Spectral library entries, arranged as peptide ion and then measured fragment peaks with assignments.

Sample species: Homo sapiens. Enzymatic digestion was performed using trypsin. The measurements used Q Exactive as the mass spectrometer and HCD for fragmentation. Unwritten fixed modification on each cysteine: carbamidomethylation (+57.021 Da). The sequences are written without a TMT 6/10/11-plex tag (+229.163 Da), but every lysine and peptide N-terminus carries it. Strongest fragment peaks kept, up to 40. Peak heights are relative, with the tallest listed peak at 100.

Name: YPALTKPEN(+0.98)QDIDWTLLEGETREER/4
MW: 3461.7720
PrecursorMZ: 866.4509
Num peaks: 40
138.055 8
159.092 18 Imm-W
175.119 29 y_1
188.159 7
230.170 100 cleaved tag
248.180 7
304.161 37 y_2
345.680 17 y_5^2
365.238 38 a_1
376.275 7
393.233 63 b_1
438.712 24 y_7^2
552.862 7
561.323 10 b_3
566.859 38 b_6^2
585.216 8 internal PEN(+0.98)QD
674.406 10 b_4
737.419 16 b_9^2
740.488 12 internal PALTK
759.880 39 y_12^2
775.455 7 b_5
813.327 6
858.963 22 b_11^2
859.389 11 y_7-17
862.194 6 precursor-17^4
873.933 15 y_14^2
876.420 9 y_7
973.017 28 b_13^2
986.966 8 y_16-17^2
988.432 10 y_8-17
995.480 8 y_16^2
1024.186 21 y_24^3
1043.046 7
1081.611 7
1097.216 8
1101.512 12 y_9-17
1166.041 14 y_19^2
1214.597 6 y_10-17
1552.810 6
2839.298 6
Posterior probability: 98%

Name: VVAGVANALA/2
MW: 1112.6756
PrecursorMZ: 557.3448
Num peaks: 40
120.081 2
141.066 3
157.133 5
158.092 6 internal AN-28
169.061 2
185.128 2 y_2-18
186.087 26 internal AN
203.139 8 y_2
212.103 4
230.170 14 cleaved tag
248.180 3
257.124 5 internal ANA
278.686 3
299.171 2 internal NAL
301.243 9 a_1
314.223 3
325.187 2
328.220 7
329.238 22 b_1
363.739 4
376.276 2
400.312 3 a_2
411.755 2
413.214 1
428.306 21 b_2
456.279 22
471.348 1 a_3
499.343 20 b_3
555.362 3
627.438 19 a_5
654.431 3
655.433 100 b_5
698.479 2 a_6
725.468 2
726.470 69 b_6
795.491 2
812.518 4 a_7
839.511 1
840.513 33 b_7
911.551 10 b_8
Posterior probability: 99%

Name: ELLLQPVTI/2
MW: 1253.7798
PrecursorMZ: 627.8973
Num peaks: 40
120.081 3
132.102 3 y_1
136.076 2
169.134 34 internal PV-28
187.144 8
197.129 15 internal PV
201.124 8 internal VT
209.092 2
215.139 3 y_2-18
230.170 9 cleaved tag
233.150 17 y_2
242.150 4 internal LQ
280.165 6 internal PVT-18
298.176 14 internal PVT
314.207 3 y_3-18
331.218 5 a_1
349.736 2
359.213 23 b_1
376.276 4
411.260 3 y_4-18
429.270 4 y_4
444.302 6 a_2
447.313 4
462.292 2
472.297 45 b_2
490.290 1
557.386 9 a_3
578.353 3
584.378 3
585.381 100 b_3
603.372 3
670.472 4 a_4
697.461 2
698.465 59 b_4
715.491 16
798.529 9 a_5
825.522 2
826.524 51 b_5
892.447 2
963.485 2
Posterior probability: 99%

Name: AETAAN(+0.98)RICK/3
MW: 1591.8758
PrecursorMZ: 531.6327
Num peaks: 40
173.149 6
175.119 17
176.159 7
188.160 11
230.170 100 cleaved tag
248.180 28
272.172 11
273.212 6 a_1
301.207 8 b_1
315.259 7
331.218 7
343.254 8
358.229 6
376.275 33 y_1
403.249 9 y_4^2
430.250 12 b_2
447.314 11
473.284 10
500.966 6
536.306 19 y_2
537.290 17
582.322 10 y_8^2
590.280 15
602.334 18 b_4
618.315 23
646.844 7 y_9^2
647.432 7
650.375 12
673.372 9 b_5
682.366 9
709.370 7
717.881 31
718.383 31
719.386 38
788.400 6 b_6
904.555 11
905.542 8
1276.635 13
1278.633 8
1282.650 9
Posterior probability: 98%

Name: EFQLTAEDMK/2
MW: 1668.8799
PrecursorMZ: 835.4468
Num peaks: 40
136.076 7
175.119 7
176.160 4
188.160 7
230.170 100 cleaved tag
248.181 19
331.218 23 a_1
359.212 43 b_1
365.239 4
376.275 32 y_1
446.245 20
478.285 13 a_2
506.282 22 b_2
507.316 63 y_2
523.308 10
606.346 16 a_3
622.340 17 y_3
634.340 52 b_3
710.889 7
719.427 11 a_4
747.422 18 b_4
751.383 12 y_4
773.387 12
781.904 10
822.421 21 y_5
848.472 14 b_5
891.469 9
919.506 13 b_6
923.471 21 y_6
1036.552 13 y_7
1048.556 9 b_7
1163.579 33 b_8
1164.597 8
1223.695 8
1294.623 7 b_9
1311.679 10 y_9
1440.729 9
1511.758 9
1512.760 17
1515.770 29
Posterior probability: 99%